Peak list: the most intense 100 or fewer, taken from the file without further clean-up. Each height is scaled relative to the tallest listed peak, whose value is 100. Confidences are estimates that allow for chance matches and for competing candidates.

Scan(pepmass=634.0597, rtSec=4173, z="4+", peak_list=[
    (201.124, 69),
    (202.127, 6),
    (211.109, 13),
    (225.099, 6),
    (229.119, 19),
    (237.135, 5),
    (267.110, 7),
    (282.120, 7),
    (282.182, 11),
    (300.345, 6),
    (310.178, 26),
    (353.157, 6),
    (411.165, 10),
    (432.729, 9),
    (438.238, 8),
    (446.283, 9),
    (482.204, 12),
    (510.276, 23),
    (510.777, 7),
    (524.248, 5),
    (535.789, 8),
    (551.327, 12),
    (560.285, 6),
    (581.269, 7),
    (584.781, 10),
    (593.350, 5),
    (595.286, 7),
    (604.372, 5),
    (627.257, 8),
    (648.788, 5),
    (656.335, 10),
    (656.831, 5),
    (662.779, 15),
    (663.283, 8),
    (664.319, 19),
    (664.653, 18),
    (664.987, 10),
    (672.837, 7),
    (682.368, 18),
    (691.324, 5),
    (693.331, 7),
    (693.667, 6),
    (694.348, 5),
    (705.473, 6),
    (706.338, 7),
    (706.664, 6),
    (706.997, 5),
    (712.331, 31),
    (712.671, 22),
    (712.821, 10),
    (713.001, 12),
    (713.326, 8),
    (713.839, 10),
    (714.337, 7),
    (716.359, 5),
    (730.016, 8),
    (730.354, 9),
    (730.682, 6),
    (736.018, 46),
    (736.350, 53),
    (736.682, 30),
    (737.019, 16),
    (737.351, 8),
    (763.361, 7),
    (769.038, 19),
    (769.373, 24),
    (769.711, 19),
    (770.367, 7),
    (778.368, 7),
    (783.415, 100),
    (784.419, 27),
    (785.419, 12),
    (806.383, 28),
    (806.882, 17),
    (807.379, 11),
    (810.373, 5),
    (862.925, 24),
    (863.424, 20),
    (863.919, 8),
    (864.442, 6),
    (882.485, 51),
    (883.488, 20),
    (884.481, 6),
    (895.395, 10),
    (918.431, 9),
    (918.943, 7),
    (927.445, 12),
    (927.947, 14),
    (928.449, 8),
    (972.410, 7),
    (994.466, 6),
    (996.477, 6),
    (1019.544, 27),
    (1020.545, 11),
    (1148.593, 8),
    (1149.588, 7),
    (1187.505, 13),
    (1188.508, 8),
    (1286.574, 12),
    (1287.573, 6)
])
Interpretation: EVVAGSHELGQDYEHVTMLQER[+6.0201] (high)
Mods: a heavy SILAC label on R22 | Molecular formula: C101[13C]6H167N31O38S | Monoisotopic mass: 2532.2010 Da | Matched intensity: 72% | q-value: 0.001 | Protein match: Spectrin beta chain, non-erythrocytic 1 (SPTBN1, Q01082) | Protein positions: 1718-1739 | Species: Homo sapiens | Observed mass: 2532.210 Da | Residues whose order the peaks leave open: E1-V2, G5-S6, G10-Q11, Q20-R22
Peak annotations:
y3: 438.238
y4: 551.327
y5: 682.368
y6: 783.415
y7: 882.485
y8: 1019.544
y8^2: 510.276
y9: 1148.593
y10^2: 656.335
y11^2: 713.839
y13^2: 806.383
y14^2: 862.925
y15^2: 927.445
y16^3: 664.319
y18^3: 712.331
y19^3: 736.018
y20^3: 769.038
b2: 229.119
y15-H2O^2: 918.431
b2-H2O: 211.109
a2: 201.124
internal SH: 225.099
internal HV: 237.135
internal HE: 267.110
internal GSH: 282.120
internal AGSH: 353.157
internal GSHE: 411.165
a2 iso1: 202.127
y8^2 iso1: 510.777
y10^2 iso1: 656.831
y16^3 iso1: 664.653
y16^3 iso2: 664.987
y18^3 iso1: 712.671
y18^3 iso2: 713.001
y11^2 iso1: 714.337
y19^3 iso1: 736.350
y19^3 iso2: 736.682
y19^3 iso3: 737.019
y20^3 iso1: 769.373
y20^3 iso2: 769.711
y6 iso1: 784.419
y6 iso2: 785.419
y13^2 iso1: 806.882
y13^2 iso2: 807.379
y14^2 iso1: 863.424
y14^2 iso2: 863.919
y7 iso1: 883.488
y15^2 iso1: 927.947
y15^2 iso2: 928.449
y8 iso1: 1020.545
y9 iso1: 1149.588

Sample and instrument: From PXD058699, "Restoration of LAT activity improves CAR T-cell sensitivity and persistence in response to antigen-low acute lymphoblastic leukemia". Sample source (organism): Homo sapiens. Sample details: strain: Jurkat (CD22BBz CAR clone) co-incubated with NALM6; material: cells; time: 15 min co-incubation; extract: phosphopeptides (TiO2 and Fe-NTA enrichment); fraction: high pH fraction 11. Proteolysis was carried out with trypsin. Instrument = Q Exactive HF-X; fragmentation = HCD.